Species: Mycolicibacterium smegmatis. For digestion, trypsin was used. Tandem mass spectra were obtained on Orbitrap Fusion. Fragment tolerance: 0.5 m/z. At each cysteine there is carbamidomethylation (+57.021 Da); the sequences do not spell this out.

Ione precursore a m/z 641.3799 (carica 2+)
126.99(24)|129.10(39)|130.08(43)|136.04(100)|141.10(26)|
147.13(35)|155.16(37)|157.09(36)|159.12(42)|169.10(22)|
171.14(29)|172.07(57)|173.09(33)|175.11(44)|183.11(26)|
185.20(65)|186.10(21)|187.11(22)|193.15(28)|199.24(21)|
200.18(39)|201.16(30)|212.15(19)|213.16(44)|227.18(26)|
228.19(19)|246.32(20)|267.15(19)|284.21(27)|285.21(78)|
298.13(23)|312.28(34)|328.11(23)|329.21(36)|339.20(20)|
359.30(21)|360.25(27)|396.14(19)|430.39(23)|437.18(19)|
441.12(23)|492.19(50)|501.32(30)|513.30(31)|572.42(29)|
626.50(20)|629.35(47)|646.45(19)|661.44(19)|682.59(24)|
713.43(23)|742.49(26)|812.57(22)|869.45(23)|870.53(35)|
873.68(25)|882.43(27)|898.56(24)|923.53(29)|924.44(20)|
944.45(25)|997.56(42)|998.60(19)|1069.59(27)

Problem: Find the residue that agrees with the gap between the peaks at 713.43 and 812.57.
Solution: The residue matching the gap of 99.14 is valine (V), residue mass 99.07.

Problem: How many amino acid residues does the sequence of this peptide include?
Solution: Residues: 13.

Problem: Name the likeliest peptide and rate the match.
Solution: IVAADVLVTAPGR [99%]

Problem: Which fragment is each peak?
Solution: 157.09 = y1-H2O, 175.11 = y1, 185.20 = a2, 213.16 = b2, 284.21 = b3, 329.21 = y3, 501.32 = y5, 682.59 = b7, 713.43 = y7, 812.57 = y8, 882.43 = b9, 1069.59 = y11

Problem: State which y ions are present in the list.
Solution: y1, y3, y5, y7, y8 and y11.

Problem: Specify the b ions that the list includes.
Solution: b2, b3, b7 and b9.

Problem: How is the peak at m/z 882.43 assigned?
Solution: The peak at m/z 882.43 is the ion b9, which here means the first 9 residues (IVAADVLVT), charge 1+.

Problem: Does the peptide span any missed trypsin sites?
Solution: None.